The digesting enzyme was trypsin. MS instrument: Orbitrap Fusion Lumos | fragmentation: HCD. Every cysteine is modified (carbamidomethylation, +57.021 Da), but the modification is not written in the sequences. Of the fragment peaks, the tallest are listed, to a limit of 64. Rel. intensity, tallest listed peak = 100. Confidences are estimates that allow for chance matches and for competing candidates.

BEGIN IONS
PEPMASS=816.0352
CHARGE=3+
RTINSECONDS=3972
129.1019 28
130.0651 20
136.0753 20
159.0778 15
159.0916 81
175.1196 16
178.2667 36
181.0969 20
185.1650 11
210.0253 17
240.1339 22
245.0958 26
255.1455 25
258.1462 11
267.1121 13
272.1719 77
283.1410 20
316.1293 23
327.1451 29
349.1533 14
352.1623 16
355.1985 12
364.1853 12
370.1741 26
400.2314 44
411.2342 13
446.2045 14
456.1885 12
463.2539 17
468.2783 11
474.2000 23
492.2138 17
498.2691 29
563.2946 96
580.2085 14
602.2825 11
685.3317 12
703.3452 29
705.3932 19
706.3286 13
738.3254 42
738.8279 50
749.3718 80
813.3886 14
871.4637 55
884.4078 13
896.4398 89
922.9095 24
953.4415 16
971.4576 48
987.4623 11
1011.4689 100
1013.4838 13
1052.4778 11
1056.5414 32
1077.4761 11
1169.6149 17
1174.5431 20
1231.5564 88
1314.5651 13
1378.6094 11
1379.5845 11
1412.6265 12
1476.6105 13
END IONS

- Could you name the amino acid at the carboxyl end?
  That is arginine (R).

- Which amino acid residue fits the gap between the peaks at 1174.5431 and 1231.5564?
  The gap amounts to 57.0133; the matching residue is glycine (G) at residue mass 57.0215.

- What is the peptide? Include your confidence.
  GTWEKPGGASPM[Oxidation]GYDFWYQPR
ID confidence: 99%

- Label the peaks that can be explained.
  136.08 [Y immonium]; 159.08 [b2]; 159.09 [W immonium]; 175.12 [y1]; 240.13 [int(EK-H2O)]; 245.10 [int(PM[Oxidation])]; 255.15 [y2-NH3]; 258.15 [int(EK)]; 272.17 [y2]; 283.14 [int(PGGA)]; 316.13 [int(WE)]; 327.15 [b3-H2O]; 355.20 [int(EKP)]; 370.17 [b7-NH3++]; 400.23 [y3]; 446.20 [a4]; 456.19 [b4-H2O]; 474.20 [b4]; 563.29 [y4]; 580.21 [int(PM[Oxidation]GYD)]; 706.33 [y11-CH4SO++]; 738.33 [y11++]; 738.83 [y11++ isotope]; 749.37 [y5]; 813.39 [b8]; 896.44 [y6]; 922.91 [y16++]; 953.44 [b10-H2O]; 971.46 [b10]; 1011.47 [y7]; 1174.54 [y8]; 1231.56 [y9]

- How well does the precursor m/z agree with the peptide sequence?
  The calculated m/z equals 816.0355; accordingly, the error equals -0.4 ppm.

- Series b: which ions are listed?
  b2, b4, b8 and b10.

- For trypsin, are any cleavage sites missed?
  Missed cleavages: none.